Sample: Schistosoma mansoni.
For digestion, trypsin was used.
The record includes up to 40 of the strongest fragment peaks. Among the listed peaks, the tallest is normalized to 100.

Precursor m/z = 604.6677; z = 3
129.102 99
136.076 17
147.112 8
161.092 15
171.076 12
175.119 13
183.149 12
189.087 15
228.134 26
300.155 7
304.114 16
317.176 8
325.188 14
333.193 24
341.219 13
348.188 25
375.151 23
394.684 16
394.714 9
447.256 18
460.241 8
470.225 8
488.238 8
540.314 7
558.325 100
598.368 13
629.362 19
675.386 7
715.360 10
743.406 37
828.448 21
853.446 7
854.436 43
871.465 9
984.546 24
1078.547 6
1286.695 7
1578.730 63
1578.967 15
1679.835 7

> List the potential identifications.
STDAILNILQNAPINSK
How sure: secure
Close rivals: n/a

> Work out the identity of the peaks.
- 129.102: y1-H2O
- 147.112: y1
- 161.092: a2
- 171.076: b2-H2O
- 189.087: b2
- 228.134: int. LN
- 300.155: int. DAI
- 304.114: b3
- 325.188: int. PIN
- 341.219: int. ILN
- 348.188: y3
- 375.151: b4
- 460.241: a5
- 470.225: b5-H2O
- 488.238: b5
- 540.314: y5-H2O
- 558.325: y5
- 629.362: y6
- 715.360: b7
- 743.406: y7
- 828.448: b8
- 853.446: y8-H2O
- 854.436: y8-NH3
- 871.465: y8
- 984.546: y9